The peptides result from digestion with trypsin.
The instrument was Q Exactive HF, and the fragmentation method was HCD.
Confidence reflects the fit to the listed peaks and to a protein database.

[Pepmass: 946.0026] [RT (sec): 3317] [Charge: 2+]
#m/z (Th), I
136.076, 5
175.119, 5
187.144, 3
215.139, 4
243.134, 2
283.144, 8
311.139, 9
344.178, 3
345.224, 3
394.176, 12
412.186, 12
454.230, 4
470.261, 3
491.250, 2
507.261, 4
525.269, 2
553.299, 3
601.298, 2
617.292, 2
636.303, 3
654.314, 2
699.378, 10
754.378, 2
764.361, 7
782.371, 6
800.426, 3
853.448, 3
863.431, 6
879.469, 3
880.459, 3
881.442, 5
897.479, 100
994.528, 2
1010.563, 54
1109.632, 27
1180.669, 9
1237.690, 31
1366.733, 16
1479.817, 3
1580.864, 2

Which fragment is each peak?
y1	175.119
y3	345.224
y6	699.378
y7	800.426
y8	897.479
y9	1010.563
y10	1109.632
y11	1180.669
y12	1237.690
y13	1366.733
y14	1479.817
y15	1580.864
b2	311.139
b3	412.186
b4	525.269
b5	654.314
b7	782.371
b8	881.442
b9	994.528
y8-H2O	879.469
y8-NH3	880.459
b3-H2O	394.176
b4-H2O	507.261
b5-H2O	636.303
b7-H2O	764.361
b8-H2O	863.431
a2	283.144
a7	754.378
a8	853.448
internal TL-CO	187.144
internal TL	215.139
internal LE	243.134
internal FTLE	491.250
imm(Y)	136.076

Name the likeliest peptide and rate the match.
{"YFTLEGAVLPTPQEAVR": 0.99}

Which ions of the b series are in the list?
b2, b3, b4, b5, b7, b8 and b9.

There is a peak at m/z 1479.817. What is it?
The peak at m/z 1479.817 is the ion y14, which here means the last 14 residues (LEGAVLPTPQEAVR), charge 1+.

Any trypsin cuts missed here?
No.